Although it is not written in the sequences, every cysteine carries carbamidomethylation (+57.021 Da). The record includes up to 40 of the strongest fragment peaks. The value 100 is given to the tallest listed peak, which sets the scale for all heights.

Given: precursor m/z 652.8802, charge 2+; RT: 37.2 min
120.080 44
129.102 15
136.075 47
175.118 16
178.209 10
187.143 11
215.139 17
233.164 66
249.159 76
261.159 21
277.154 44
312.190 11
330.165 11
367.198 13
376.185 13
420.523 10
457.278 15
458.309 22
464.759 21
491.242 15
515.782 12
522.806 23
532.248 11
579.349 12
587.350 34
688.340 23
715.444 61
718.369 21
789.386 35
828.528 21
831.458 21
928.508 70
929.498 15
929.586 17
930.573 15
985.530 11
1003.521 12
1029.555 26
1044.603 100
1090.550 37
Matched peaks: 120.080: F immonium, 175.118: y1, 187.143: int TL-CO, 215.139: int TL, 233.164: a2, 261.159: b2, 330.165: int IDT, 376.185: b3, 458.309: y4, 522.806: y9^2, 579.349: y10^2, 587.350: y5, 715.444: y6, 828.528: y7, 929.586: y8, 1044.603: y9
Likeliest peptide: FIDTLKEGLLR
Confidence: 0.99
Mods: none
Theoretical neutral mass: 1303.7500 Da
Mass error: -3.2 ppm
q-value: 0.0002
From protein: Tetracycline regulation of excision, RteC (Fjoh_4473, A5FBE3)
Location: 262-272
Species: Flavobacterium johnsoniae
Precursor neutral mass: 1303.746 Da
Order not fixed by the main ion series: G8-L10
Probable co-eluting peptide: YLTPLNIETNK, 2+, precursor 653.35. Ions: 277.154: b2, 491.242: y4, 718.369: y6, 831.458: y7, 928.508: y8, 1029.555: y9

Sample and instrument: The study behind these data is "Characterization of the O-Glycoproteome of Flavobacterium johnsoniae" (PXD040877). In terms of species, the sample is from Flavobacterium johnsoniae UW101. Recorded for this sample: strain: UW101; extract: SDS-PAGE gel bands, trypsin digest. Digestion protease: trypsin. The mass spectrometer used for acquisition was Orbitrap Fusion Lumos.